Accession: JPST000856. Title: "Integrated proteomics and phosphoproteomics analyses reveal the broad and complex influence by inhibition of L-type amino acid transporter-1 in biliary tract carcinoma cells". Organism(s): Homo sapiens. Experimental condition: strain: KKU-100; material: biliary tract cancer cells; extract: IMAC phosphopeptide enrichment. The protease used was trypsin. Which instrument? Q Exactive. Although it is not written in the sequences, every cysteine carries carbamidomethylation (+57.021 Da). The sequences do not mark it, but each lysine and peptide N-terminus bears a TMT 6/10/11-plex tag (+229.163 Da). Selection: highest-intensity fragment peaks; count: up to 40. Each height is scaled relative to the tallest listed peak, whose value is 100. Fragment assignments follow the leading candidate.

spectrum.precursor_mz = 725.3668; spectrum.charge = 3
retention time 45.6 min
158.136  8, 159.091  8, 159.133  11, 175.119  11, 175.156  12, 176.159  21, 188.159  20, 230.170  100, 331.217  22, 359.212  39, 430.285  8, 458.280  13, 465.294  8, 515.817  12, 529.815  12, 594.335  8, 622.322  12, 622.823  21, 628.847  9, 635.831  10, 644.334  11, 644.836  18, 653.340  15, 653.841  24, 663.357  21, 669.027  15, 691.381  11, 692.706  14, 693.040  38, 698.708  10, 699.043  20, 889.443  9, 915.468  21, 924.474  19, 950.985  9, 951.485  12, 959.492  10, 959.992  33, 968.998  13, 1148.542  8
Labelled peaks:
mz,ion
691.381,y4
359.212,b1
458.280,b2
465.294,b4²⁺
529.815,b5²⁺
594.335,b6²⁺
889.443,y6-H3PO4
628.847,b7-H3PO4²⁺
331.217,a1
430.285,a2
692.706,prec-H3PO4³⁺
230.170,whole tag
Likeliest peptide: EVKNEES[Phospho]EKEDA - confident
Error: +1.2 ppm
Matched intensity: 36%
Bonds covered: 6 of 11
Organism: Homo sapiens
Observed mass: 2173.079 Da
Order taken from the database: K3-N4, S7-E8, K9-A12